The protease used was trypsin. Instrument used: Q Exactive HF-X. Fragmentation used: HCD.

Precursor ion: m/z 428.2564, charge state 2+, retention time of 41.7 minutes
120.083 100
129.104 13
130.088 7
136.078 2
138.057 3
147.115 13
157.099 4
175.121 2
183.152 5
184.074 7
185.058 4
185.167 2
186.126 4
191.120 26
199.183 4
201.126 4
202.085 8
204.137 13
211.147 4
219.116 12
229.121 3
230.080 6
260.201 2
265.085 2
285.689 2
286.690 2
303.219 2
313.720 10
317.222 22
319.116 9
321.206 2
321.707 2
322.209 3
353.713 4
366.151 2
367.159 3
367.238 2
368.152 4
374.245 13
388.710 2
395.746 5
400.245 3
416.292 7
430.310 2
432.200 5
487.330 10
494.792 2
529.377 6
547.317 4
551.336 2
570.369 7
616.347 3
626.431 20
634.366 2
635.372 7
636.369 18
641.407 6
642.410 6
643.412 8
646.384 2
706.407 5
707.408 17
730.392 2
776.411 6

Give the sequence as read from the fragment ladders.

The precursor has m/z 428.2564 and charge 2+, which gives a neutral mass of 854.498 Da.

y series, C-terminal end first, starting from the mass of water plus a proton (19.018):
y1 147.115: +128.097 = K
y2 260.201: +113.086 = L/I
y3 317.222: +57.021 = G
y4 416.292: +99.070 = V
y5 529.377: +113.085 = L/I
y6 626.431: +97.054 = P
Last y -> MH+ (whole peptide): 229.07 = tentatively D + N, order unknown

What the steps support is <229.07>PLVGLK; they leave the rest open. Read L as L or I.

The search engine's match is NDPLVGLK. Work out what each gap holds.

ND accounts for the 229.07 gap (calc. 229.070).
Total: 854.486 Da calculated, 854.498 Da from the precursor.

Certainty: firm
Ion assignments: 317.22 is y3, 626.43 is y6, 129.10 is y1-H2O, 147.12 is y1, 313.72 is y6++, 202.09 is a2, 416.29 is y4, 130.09 is y1-NH3, 230.08 is b2, 529.38 is y5, 260.20 is y2, 367.24 is int. PLVG